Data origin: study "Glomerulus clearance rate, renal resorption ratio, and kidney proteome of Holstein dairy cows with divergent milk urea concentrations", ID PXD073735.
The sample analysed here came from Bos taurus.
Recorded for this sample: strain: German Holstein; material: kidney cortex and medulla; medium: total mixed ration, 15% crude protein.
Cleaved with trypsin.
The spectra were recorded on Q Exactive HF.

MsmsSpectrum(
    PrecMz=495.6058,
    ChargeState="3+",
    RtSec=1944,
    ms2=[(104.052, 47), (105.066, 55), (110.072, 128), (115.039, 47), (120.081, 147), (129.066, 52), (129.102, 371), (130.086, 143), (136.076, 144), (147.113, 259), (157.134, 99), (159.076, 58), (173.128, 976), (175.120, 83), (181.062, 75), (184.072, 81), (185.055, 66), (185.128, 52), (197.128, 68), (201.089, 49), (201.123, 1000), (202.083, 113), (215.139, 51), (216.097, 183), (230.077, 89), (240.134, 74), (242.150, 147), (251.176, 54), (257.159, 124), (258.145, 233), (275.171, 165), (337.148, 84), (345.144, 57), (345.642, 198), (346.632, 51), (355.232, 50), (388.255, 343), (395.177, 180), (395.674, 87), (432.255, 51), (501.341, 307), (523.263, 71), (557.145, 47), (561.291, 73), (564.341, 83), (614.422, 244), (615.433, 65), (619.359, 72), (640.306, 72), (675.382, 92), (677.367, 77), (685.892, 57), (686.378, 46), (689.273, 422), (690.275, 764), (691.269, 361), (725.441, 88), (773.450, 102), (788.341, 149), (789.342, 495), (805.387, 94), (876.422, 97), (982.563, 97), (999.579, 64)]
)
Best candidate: NDQKQEQLLLQK [99%]
Calculated mass: 1483.7995 Da; Mass error: -2.6 ppm; Share of listed intensity explained: 28%; Bonds covered: 9 of 11; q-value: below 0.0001; Species: Bos taurus; Observed mass: 1483.796 Da; Residues the ladder does not order: Q5-Q7
Labelled peaks:
129.102: y1-H2O
388.255: y3
501.341: y4
147.113: y1
614.422: y5
258.145: y2-NH3
275.171: y2
130.086: y1-NH3
257.159: y2-H2O
202.083: a2
982.563: y8-NH3
230.077: b2
564.341: y9++
677.367: y11-NH3++
619.359: y10-H2O++
999.579: y8
685.892: y11++
251.176: y4++
355.232: internal QLL